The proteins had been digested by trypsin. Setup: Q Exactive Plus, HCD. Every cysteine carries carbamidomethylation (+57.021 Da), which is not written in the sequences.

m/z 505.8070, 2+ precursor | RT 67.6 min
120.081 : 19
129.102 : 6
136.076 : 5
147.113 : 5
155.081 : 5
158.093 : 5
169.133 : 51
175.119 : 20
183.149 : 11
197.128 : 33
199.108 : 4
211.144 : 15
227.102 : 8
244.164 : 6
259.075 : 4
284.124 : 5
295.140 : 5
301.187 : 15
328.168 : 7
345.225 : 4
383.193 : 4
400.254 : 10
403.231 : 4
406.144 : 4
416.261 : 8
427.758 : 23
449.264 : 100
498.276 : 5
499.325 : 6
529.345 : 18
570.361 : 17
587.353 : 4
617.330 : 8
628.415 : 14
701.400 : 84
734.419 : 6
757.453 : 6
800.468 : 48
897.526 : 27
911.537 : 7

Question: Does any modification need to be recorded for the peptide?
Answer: None to report.

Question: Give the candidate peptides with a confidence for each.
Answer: IPVMAVVGPK
Estimated probability: 99%

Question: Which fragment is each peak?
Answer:
y9^2+	449.264
y7	701.400
PV-CO internal	169.133
y8	800.468
PV internal	197.128
y9	897.526
y6	570.361
b2	211.144
y3	301.187
a2	183.149
y4	400.254
PVM internal	328.168
y1-H2O	129.102
y2	244.164
y5	499.325
y1	147.113
GP internal	155.081
PVMAV internal	498.276

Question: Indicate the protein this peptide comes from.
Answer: threonine--tRNA ligase (AXG93_313s1010, A0A176VFV9), residues 714 to 723; it is shared, with other genes numbering 1.

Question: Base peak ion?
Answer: What appears at m/z 449.264 is y9^2+, namely the last 9 residues (PVMAVVGPK), charge 2+.

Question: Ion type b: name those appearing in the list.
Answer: b2.

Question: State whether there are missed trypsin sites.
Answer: No, none.